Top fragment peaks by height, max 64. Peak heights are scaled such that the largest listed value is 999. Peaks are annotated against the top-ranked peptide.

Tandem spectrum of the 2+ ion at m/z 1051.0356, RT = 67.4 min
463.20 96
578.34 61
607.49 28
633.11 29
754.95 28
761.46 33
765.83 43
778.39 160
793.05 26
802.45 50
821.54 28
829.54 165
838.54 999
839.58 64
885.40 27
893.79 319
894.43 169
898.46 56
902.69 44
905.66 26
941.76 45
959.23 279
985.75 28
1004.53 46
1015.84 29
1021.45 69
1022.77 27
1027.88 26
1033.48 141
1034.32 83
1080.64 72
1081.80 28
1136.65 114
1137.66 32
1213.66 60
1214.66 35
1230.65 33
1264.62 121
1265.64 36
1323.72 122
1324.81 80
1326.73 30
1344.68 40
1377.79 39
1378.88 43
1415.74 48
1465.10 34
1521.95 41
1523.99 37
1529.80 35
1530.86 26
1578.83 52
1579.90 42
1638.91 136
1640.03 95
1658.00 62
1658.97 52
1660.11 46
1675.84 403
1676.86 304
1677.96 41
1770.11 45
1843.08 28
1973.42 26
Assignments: y4 at 463.20, y5 at 578.34, y7 at 778.39, y16-H2O 2+ at 829.54, y16 2+ at 838.54, y17-H2O 2+ at 893.79, y17 2+ at 902.69, y18 2+ at 959.23, y9-NH3 at 1004.53, y9 at 1021.45, b11 at 1080.64, b11 isotope at 1081.80, y10 at 1136.65, y10 isotope at 1137.66, y11 at 1264.62, y11 isotope at 1265.64, b13 at 1323.72, b13 isotope at 1324.81, y12 at 1377.79, b15 at 1523.99, y15 at 1578.83, y15 isotope at 1579.90, b16 at 1638.91, b16 isotope at 1640.03, y16 at 1675.84, y16 isotope at 1676.86
Assignment: AIIQPGGSIKDQDSIDMANK (high, 99%)
PTMs: none
Molecular formula: C88H149N25O32S
Monoisotopic mass: 2100.0521 Da
Precursor mass error: +2.2 ppm
Matched intensity: 70%
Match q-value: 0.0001
Protein match: Bifunctional purine biosynthesis protein PurH (purH, A6QFT1)
Residues: 458-477
Species: Staphylococcus aureus
Neutral mass: 2100.057 Da

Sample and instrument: Derived from Staphylococcus aureus subsp. aureus str. Newman. Proteins were proteolysed with trypsin. How were the ions fragmented? By CID. Fragments were measured at unit resolution, so match them within 0.5 m/z.